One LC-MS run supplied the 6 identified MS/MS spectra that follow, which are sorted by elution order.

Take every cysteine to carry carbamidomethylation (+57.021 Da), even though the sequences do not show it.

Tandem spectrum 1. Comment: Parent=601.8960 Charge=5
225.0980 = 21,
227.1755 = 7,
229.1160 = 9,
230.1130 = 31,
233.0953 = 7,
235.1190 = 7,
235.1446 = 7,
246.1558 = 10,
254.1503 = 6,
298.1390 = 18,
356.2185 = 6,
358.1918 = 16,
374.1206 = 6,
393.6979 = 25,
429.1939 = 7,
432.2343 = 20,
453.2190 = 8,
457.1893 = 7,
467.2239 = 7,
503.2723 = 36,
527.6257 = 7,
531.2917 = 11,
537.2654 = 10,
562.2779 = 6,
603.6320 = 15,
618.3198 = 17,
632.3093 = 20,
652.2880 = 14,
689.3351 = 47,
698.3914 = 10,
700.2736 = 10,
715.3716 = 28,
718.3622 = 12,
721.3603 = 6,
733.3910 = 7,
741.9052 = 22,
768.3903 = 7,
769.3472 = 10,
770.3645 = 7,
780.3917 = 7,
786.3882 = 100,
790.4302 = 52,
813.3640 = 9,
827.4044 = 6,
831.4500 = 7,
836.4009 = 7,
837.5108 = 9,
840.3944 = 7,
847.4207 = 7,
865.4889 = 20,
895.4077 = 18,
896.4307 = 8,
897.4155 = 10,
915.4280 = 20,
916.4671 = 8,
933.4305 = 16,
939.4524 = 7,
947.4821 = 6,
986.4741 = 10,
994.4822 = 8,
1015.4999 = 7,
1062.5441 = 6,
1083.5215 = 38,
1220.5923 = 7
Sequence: MTSHPIHTAVEGVSHSLHPAEPGEAWAR picked at isotope +1 99%
Modified residues: none | Elemental formula: C131H198N40O40S | Intensity explained: 47% | Cleavages seen: 14 of 27 | Protein: Uncharacterized protein (LOC101119236, A0AC11E7R2) | Organism: Ovis aries
Marked peaks:
225.0980 = 21 <internal SH>,
227.1755 = 7 <n/a>,
229.1160 = 9 <internal VE>,
230.1130 = 31 <n/a>,
233.0953 = 7 <b2>,
235.1190 = 7 <internal HP>,
235.1446 = 7 <n/a>,
246.1558 = 10 <y2>,
254.1503 = 6 <n/a>,
298.1390 = 18 <internal PAE>,
356.2185 = 6 <n/a>,
358.1918 = 16 <n/a>,
374.1206 = 6 <n/a>,
393.6979 = 25 <y7^2>,
429.1939 = 7 <a4>,
432.2343 = 20 <y3>,
453.2190 = 8 <b8^2>,
457.1893 = 7 <b4>,
467.2239 = 7 <n/a>,
503.2723 = 36 <y4>,
527.6257 = 7 <n/a>,
531.2917 = 11 <n/a>,
537.2654 = 10 <n/a>,
562.2779 = 6 <n/a>,
603.6320 = 15 <n/a>,
618.3198 = 17 <n/a>,
632.3093 = 20 <y5>,
652.2880 = 14 <n/a>,
689.3351 = 47 <y6>,
698.3914 = 10 <n/a>,
700.2736 = 10 <n/a>,
715.3716 = 28 <n/a>,
718.3622 = 12 <n/a>,
721.3603 = 6 <n/a>,
733.3910 = 7 <n/a>,
741.9052 = 22 <n/a>,
768.3903 = 7 <n/a>,
769.3472 = 10 <n/a>,
770.3645 = 7 <n/a>,
780.3917 = 7 <n/a>,
786.3882 = 100 <y7>,
790.4302 = 52 <n/a>,
813.3640 = 9 <n/a>,
827.4044 = 6 <n/a>,
831.4500 = 7 <n/a>,
836.4009 = 7 <b16^2>,
837.5108 = 9 <n/a>,
840.3944 = 7 <n/a>,
847.4207 = 7 <n/a>,
865.4889 = 20 <n/a>,
895.4077 = 18 <n/a>,
896.4307 = 8 <n/a>,
897.4155 = 10 <y8-H2O>,
915.4280 = 20 <y8>,
916.4671 = 8 <n/a>,
933.4305 = 16 <n/a>,
939.4524 = 7 <n/a>,
947.4821 = 6 <n/a>,
986.4741 = 10 <y9>,
994.4822 = 8 <n/a>,
1015.4999 = 7 <n/a>,
1062.5441 = 6 <n/a>,
1083.5215 = 38 <y10>,
1220.5923 = 7 <y11>

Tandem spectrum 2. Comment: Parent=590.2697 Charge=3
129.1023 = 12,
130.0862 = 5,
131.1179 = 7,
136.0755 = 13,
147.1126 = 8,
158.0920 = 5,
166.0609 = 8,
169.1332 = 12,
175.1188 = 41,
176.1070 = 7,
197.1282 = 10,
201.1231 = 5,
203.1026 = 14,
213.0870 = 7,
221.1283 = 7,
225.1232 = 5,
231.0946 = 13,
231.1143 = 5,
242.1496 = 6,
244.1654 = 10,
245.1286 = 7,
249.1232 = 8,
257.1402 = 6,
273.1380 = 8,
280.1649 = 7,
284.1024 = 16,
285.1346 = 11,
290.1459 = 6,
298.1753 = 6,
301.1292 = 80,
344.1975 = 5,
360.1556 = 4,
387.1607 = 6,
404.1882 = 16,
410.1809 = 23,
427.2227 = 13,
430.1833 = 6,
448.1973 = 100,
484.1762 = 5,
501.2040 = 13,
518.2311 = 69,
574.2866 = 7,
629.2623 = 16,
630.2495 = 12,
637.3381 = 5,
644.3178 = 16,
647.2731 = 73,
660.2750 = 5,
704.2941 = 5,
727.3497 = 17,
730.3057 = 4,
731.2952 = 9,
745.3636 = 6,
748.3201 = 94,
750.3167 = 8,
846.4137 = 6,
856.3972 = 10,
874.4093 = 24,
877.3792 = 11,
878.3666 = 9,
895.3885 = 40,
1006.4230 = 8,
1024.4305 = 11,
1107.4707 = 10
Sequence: YHFPVTEFTENNDR 99%
Modified residues: none | Elemental formula: C79H109N21O26 | Error: +1.1 ppm | Intensity explained: 81% | Cleavages seen: 11 of 13
Marked peaks:
129.1023 = 12 <n/a>,
130.0862 = 5 <n/a>,
131.1179 = 7 <n/a>,
136.0755 = 13 <imm Y>,
147.1126 = 8 <n/a>,
158.0920 = 5 <y1-NH3>,
166.0609 = 8 <n/a>,
169.1332 = 12 <internal PV-CO>,
175.1188 = 41 <y1>,
176.1070 = 7 <n/a>,
197.1282 = 10 <internal PV>,
201.1231 = 5 <internal VT>,
203.1026 = 14 <n/a>,
213.0870 = 7 <n/a>,
221.1283 = 7 <internal FT-CO>,
225.1232 = 5 <n/a>,
231.0946 = 13 <n/a>,
231.1143 = 5 <internal FT-H2O>,
242.1496 = 6 <n/a>,
244.1654 = 10 <n/a>,
245.1286 = 7 <internal FP>,
249.1232 = 8 <internal FT>,
257.1402 = 6 <internal HF-CO>,
273.1380 = 8 <n/a>,
280.1649 = 7 <internal PVT-H2O>,
284.1024 = 16 <n/a>,
285.1346 = 11 <internal HF>,
290.1459 = 6 <y2>,
298.1753 = 6 <internal PVT>,
301.1292 = 80 <b2>,
344.1975 = 5 <internal FPV>,
360.1556 = 4 <n/a>,
387.1607 = 6 <y3-NH3>,
404.1882 = 16 <y3>,
410.1809 = 23 <n/a>,
427.2227 = 13 <n/a>,
430.1833 = 6 <b3-H2O>,
448.1973 = 100 <b3>,
484.1762 = 5 <n/a>,
501.2040 = 13 <y4-NH3>,
518.2311 = 69 <y4>,
574.2866 = 7 <internal PVTEF>,
629.2623 = 16 <y5-H2O>,
630.2495 = 12 <y5-NH3>,
637.3381 = 5 <n/a>,
644.3178 = 16 <b5>,
647.2731 = 73 <y5>,
660.2750 = 5 <n/a>,
704.2941 = 5 <n/a>,
727.3497 = 17 <b6-H2O>,
730.3057 = 4 <y6-H2O>,
731.2952 = 9 <y6-NH3>,
745.3636 = 6 <b6>,
748.3201 = 94 <y6>,
750.3167 = 8 <n/a>,
846.4137 = 6 <a7>,
856.3972 = 10 <b7-H2O>,
874.4093 = 24 <b7>,
877.3792 = 11 <y7-H2O>,
878.3666 = 9 <y7-NH3>,
895.3885 = 40 <y7>,
1006.4230 = 8 <y8-H2O>,
1024.4305 = 11 <y8>,
1107.4707 = 10 <y9-H2O>

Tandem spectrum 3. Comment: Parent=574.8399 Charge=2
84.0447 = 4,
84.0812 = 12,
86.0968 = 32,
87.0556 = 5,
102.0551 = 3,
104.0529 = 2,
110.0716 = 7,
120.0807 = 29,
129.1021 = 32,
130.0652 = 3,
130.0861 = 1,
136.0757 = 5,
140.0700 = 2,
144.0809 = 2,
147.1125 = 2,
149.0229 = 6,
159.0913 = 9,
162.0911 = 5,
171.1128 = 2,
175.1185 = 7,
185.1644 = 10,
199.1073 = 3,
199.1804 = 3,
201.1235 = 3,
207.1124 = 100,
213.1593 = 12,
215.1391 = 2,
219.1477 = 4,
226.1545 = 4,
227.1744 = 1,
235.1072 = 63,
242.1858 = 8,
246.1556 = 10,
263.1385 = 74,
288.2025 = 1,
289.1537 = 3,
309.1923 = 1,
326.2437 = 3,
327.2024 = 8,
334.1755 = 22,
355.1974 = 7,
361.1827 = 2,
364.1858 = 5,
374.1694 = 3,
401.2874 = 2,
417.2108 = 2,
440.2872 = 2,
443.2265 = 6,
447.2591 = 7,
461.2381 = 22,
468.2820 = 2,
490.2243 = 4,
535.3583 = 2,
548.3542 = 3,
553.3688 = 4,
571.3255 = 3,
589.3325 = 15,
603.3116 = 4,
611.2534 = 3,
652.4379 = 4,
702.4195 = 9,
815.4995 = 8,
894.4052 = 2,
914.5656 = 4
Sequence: SFVLIKPTPF 99%
Modified residues: none | Elemental formula: C58H89N11O13 | Error: +1.0 ppm | Intensity explained: 74% | Cleavages seen: 7 of 9 | Protein: Uncharacterized protein (LY6K, A0AC11ED53) | Organism: Ovis aries
Marked peaks:
84.0447 = 4 <n/a>,
84.0812 = 12 <imm K-NH3>,
86.0968 = 32 <imm L/I>,
87.0556 = 5 <n/a>,
102.0551 = 3 <n/a>,
104.0529 = 2 <n/a>,
110.0716 = 7 <n/a>,
120.0807 = 29 <imm F>,
129.1021 = 32 <n/a>,
130.0652 = 3 <n/a>,
130.0861 = 1 <n/a>,
136.0757 = 5 <n/a>,
140.0700 = 2 <n/a>,
144.0809 = 2 <n/a>,
147.1125 = 2 <n/a>,
149.0229 = 6 <n/a>,
159.0913 = 9 <n/a>,
162.0911 = 5 <n/a>,
171.1128 = 2 <internal PT-CO>,
175.1185 = 7 <n/a>,
185.1644 = 10 <internal VL-CO>,
199.1073 = 3 <internal PT>,
199.1804 = 3 <internal LI-CO>,
201.1235 = 3 <n/a>,
207.1124 = 100 <a2>,
213.1593 = 12 <internal VL>,
215.1391 = 2 <n/a>,
219.1477 = 4 <n/a>,
226.1545 = 4 <internal KP>,
227.1744 = 1 <internal LI>,
235.1072 = 63 <b2>,
242.1858 = 8 <internal IK>,
246.1556 = 10 <n/a>,
263.1385 = 74 <y2>,
288.2025 = 1 <n/a>,
289.1537 = 3 <n/a>,
309.1923 = 1 <internal KPT-H2O>,
326.2437 = 3 <internal VLI>,
327.2024 = 8 <internal KPT>,
334.1755 = 22 <b3>,
355.1974 = 7 <n/a>,
361.1827 = 2 <n/a>,
364.1858 = 5 <y3>,
374.1694 = 3 <n/a>,
401.2874 = 2 <n/a>,
417.2108 = 2 <n/a>,
440.2872 = 2 <internal IKPT>,
443.2265 = 6 <y4-H2O>,
447.2591 = 7 <b4>,
461.2381 = 22 <y4>,
468.2820 = 2 <n/a>,
490.2243 = 4 <n/a>,
535.3583 = 2 <n/a>,
548.3542 = 3 <n/a>,
553.3688 = 4 <n/a>,
571.3255 = 3 <y5-H2O>,
589.3325 = 15 <y5>,
603.3116 = 4 <n/a>,
611.2534 = 3 <n/a>,
652.4379 = 4 <n/a>,
702.4195 = 9 <y6>,
815.4995 = 8 <y7>,
894.4052 = 2 <n/a>,
914.5656 = 4 <y8>

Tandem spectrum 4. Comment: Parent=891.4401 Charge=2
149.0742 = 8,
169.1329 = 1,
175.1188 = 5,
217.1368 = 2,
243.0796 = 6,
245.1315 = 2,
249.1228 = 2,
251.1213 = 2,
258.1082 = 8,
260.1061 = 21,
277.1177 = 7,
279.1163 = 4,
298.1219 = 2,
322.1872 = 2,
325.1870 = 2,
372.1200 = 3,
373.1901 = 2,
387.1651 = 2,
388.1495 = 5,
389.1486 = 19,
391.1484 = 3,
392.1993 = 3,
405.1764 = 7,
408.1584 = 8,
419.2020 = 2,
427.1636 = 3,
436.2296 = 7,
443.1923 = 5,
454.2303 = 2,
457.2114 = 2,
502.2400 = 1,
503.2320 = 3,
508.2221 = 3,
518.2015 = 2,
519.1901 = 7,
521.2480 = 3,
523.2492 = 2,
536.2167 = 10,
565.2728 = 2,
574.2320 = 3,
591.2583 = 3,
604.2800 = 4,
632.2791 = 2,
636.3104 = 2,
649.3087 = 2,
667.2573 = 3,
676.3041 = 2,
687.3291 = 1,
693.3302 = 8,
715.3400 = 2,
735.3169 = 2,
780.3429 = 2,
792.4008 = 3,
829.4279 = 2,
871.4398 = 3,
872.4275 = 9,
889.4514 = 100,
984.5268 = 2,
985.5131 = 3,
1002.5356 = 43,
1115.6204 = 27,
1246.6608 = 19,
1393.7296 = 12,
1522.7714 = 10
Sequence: MQEFMILPVGAENFR 99%
Modified residues: none | Elemental formula: C80H124N20O22S2 | Error: +0.9 ppm | Intensity explained: 86% | Cleavages seen: 13 of 14
Marked peaks:
149.0742 = 8 <n/a>,
169.1329 = 1 <n/a>,
175.1188 = 5 <y1>,
217.1368 = 2 <internal MI-CO>,
243.0796 = 6 <b2-NH3>,
245.1315 = 2 <internal MI>,
249.1228 = 2 <internal EF-CO>,
251.1213 = 2 <internal FM-CO>,
258.1082 = 8 <internal QE>,
260.1061 = 21 <b2>,
277.1177 = 7 <internal EF>,
279.1163 = 4 <internal FM>,
298.1219 = 2 <n/a>,
322.1872 = 2 <y2>,
325.1870 = 2 <internal PVGA>,
372.1200 = 3 <b3-NH3>,
373.1901 = 2 <n/a>,
387.1651 = 2 <internal QEF-H2O>,
388.1495 = 5 <n/a>,
389.1486 = 19 <b3>,
391.1484 = 3 <n/a>,
392.1993 = 3 <internal FMI>,
405.1764 = 7 <internal QEF>,
408.1584 = 8 <internal EFM>,
419.2020 = 2 <y3-NH3>,
427.1636 = 3 <n/a>,
436.2296 = 7 <y3>,
443.1923 = 5 <n/a>,
454.2303 = 2 <internal PVGAE>,
457.2114 = 2 <n/a>,
502.2400 = 1 <n/a>,
503.2320 = 3 <n/a>,
508.2221 = 3 <a4>,
518.2015 = 2 <b4-H2O>,
519.1901 = 7 <b4-NH3>,
521.2480 = 3 <n/a>,
523.2492 = 2 <n/a>,
536.2167 = 10 <b4>,
565.2728 = 2 <y4>,
574.2320 = 3 <n/a>,
591.2583 = 3 <n/a>,
604.2800 = 4 <n/a>,
632.2791 = 2 <n/a>,
636.3104 = 2 <y5>,
649.3087 = 2 <n/a>,
667.2573 = 3 <b5>,
676.3041 = 2 <y6-NH3>,
687.3291 = 1 <n/a>,
693.3302 = 8 <y6>,
715.3400 = 2 <n/a>,
735.3169 = 2 <n/a>,
780.3429 = 2 <b6>,
792.4008 = 3 <y7>,
829.4279 = 2 <n/a>,
871.4398 = 3 <y8-H2O>,
872.4275 = 9 <y8-NH3>,
889.4514 = 100 <y8>,
984.5268 = 2 <y9-H2O>,
985.5131 = 3 <y9-NH3>,
1002.5356 = 43 <y9>,
1115.6204 = 27 <y10>,
1246.6608 = 19 <y11>,
1393.7296 = 12 <y12>,
1522.7714 = 10 <y13>

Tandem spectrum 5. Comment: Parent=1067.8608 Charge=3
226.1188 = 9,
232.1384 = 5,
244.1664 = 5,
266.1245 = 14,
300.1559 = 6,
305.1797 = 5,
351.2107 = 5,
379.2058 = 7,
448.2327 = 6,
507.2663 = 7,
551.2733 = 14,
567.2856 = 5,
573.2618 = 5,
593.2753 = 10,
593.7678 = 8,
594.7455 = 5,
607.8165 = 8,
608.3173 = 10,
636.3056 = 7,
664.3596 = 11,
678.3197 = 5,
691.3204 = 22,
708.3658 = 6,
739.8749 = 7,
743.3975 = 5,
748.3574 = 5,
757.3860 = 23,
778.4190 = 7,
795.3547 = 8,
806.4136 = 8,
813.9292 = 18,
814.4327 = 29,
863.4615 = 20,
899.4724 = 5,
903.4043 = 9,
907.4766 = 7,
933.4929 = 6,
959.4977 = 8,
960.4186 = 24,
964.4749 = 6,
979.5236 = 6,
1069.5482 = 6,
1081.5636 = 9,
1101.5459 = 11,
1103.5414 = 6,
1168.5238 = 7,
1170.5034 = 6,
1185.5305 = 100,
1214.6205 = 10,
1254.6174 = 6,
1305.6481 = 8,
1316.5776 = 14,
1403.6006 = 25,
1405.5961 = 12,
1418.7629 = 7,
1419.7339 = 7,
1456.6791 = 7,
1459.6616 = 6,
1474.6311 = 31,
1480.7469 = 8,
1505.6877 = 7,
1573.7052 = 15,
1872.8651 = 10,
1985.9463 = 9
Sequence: AHGLQEGITGHILGELVASMPQGPDNELCR picked at isotope +2 99%
Modified residues: only the fixed ones | Elemental formula: C135H219N41O45S2 | Intensity explained: 74% | Cleavages seen: 20 of 29
Marked peaks:
226.1188 = 9 <internal PQ>,
232.1384 = 5 <n/a>,
244.1664 = 5 <n/a>,
266.1245 = 14 <b3>,
300.1559 = 6 <internal EGI>,
305.1797 = 5 <n/a>,
351.2107 = 5 <a4>,
379.2058 = 7 <b4>,
448.2327 = 6 <y3>,
507.2663 = 7 <b5>,
551.2733 = 14 <b11^2>,
567.2856 = 5 <n/a>,
573.2618 = 5 <n/a>,
593.2753 = 10 <y10^2>,
593.7678 = 8 <n/a>,
594.7455 = 5 <n/a>,
607.8165 = 8 <b12^2>,
608.3173 = 10 <a6>,
636.3056 = 7 <b6>,
664.3596 = 11 <b13^2>,
678.3197 = 5 <n/a>,
691.3204 = 22 <y5>,
708.3658 = 6 <n/a>,
739.8749 = 7 <n/a>,
743.3975 = 5 <n/a>,
748.3574 = 5 <n/a>,
757.3860 = 23 <b15^2>,
778.4190 = 7 <a8>,
795.3547 = 8 <n/a>,
806.4136 = 8 <b8>,
813.9292 = 18 <b16^2>,
814.4327 = 29 <b16^2+i>,
863.4615 = 20 <b17^2>,
899.4724 = 5 <n/a>,
903.4043 = 9 <y7>,
907.4766 = 7 <b9>,
933.4929 = 6 <b19-H2O^2>,
959.4977 = 8 <n/a>,
960.4186 = 24 <y8>,
964.4749 = 6 <b10>,
979.5236 = 6 <n/a>,
1069.5482 = 6 <n/a>,
1081.5636 = 9 <n/a>,
1101.5459 = 11 <b11>,
1103.5414 = 6 <n/a>,
1168.5238 = 7 <y10-NH3>,
1170.5034 = 6 <n/a>,
1185.5305 = 100 <y10>,
1214.6205 = 10 <b12>,
1254.6174 = 6 <n/a>,
1305.6481 = 8 <n/a>,
1316.5776 = 14 <y11>,
1403.6006 = 25 <y12>,
1405.5961 = 12 <n/a>,
1418.7629 = 7 <n/a>,
1419.7339 = 7 <n/a>,
1456.6791 = 7 <n/a>,
1459.6616 = 6 <n/a>,
1474.6311 = 31 <y13>,
1480.7469 = 8 <n/a>,
1505.6877 = 7 <n/a>,
1573.7052 = 15 <y14>,
1872.8651 = 10 <y17>,
1985.9463 = 9 <y18>

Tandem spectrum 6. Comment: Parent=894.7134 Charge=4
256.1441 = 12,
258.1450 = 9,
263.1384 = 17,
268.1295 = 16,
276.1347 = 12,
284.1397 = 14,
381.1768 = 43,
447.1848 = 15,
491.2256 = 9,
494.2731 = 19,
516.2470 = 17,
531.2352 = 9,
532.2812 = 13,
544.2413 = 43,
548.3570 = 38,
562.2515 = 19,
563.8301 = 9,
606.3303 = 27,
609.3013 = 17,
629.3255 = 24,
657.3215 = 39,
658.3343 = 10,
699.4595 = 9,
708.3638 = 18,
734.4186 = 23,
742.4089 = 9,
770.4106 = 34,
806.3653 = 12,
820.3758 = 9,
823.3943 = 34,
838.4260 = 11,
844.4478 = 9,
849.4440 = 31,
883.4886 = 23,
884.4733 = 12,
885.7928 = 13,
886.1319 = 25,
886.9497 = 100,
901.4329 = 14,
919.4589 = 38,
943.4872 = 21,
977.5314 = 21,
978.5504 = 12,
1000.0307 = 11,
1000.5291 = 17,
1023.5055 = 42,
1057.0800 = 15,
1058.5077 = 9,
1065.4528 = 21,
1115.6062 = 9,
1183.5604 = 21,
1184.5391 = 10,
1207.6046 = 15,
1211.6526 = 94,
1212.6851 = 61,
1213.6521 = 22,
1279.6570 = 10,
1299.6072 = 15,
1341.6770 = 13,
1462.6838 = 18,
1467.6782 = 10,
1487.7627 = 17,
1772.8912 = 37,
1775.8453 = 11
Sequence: EVSSQFQLPPGEYIIIPSTFEPHKDADFLLR picked at isotope +2 99%
Modified residues: none | Elemental formula: C166H249N39O49 | Intensity explained: 59% | Cleavages seen: 17 of 30
Marked peaks:
256.1441 = 12 <n/a>,
258.1450 = 9 <n/a>,
263.1384 = 17 <n/a>,
268.1295 = 16 <n/a>,
276.1347 = 12 <internal QF>,
284.1397 = 14 <n/a>,
381.1768 = 43 <internal PPGE>,
447.1848 = 15 <internal PGEY>,
491.2256 = 9 <internal SQFQ>,
494.2731 = 19 <n/a>,
516.2470 = 17 <n/a>,
531.2352 = 9 <b5>,
532.2812 = 13 <n/a>,
544.2413 = 43 <internal PPGEY>,
548.3570 = 38 <y4>,
562.2515 = 19 <internal PSTFE>,
563.8301 = 9 <n/a>,
606.3303 = 27 <y10^2>,
609.3013 = 17 <n/a>,
629.3255 = 24 <y16^3>,
657.3215 = 39 <internal PPGEYI>,
658.3343 = 10 <n/a>,
699.4595 = 9 <n/a>,
708.3638 = 18 <n/a>,
734.4186 = 23 <y6>,
742.4089 = 9 <n/a>,
770.4106 = 34 <n/a>,
806.3653 = 12 <b7>,
820.3758 = 9 <n/a>,
823.3943 = 34 <n/a>,
838.4260 = 11 <y14^2>,
844.4478 = 9 <n/a>,
849.4440 = 31 <y7>,
883.4886 = 23 <n/a>,
884.4733 = 12 <n/a>,
885.7928 = 13 <y23^3>,
886.1319 = 25 <y23^3+i>,
886.9497 = 100 <y15^2>,
901.4329 = 14 <b8-H2O>,
919.4589 = 38 <b8>,
943.4872 = 21 <y16^2>,
977.5314 = 21 <y8>,
978.5504 = 12 <n/a>,
1000.0307 = 11 <y17^2>,
1000.5291 = 17 <y17^2+i>,
1023.5055 = 42 <n/a>,
1057.0800 = 15 <n/a>,
1058.5077 = 9 <b28^3>,
1065.4528 = 21 <n/a>,
1115.6062 = 9 <n/a>,
1183.5604 = 21 <n/a>,
1184.5391 = 10 <n/a>,
1207.6046 = 15 <n/a>,
1211.6526 = 94 <y10>,
1212.6851 = 61 <n/a>,
1213.6521 = 22 <n/a>,
1279.6570 = 10 <y22^2>,
1299.6072 = 15 <b12>,
1341.6770 = 13 <n/a>,
1462.6838 = 18 <b13>,
1467.6782 = 10 <n/a>,
1487.7627 = 17 <y12>,
1772.8912 = 37 <y15>,
1775.8453 = 11 <n/a>

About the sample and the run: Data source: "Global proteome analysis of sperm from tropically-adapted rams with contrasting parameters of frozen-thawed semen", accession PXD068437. The sample was prepared from Ovis aries. Experimental condition: strain: hair sheep. Proteins were digested with trypsin. Instrument of acquisition: Q Exactive Plus.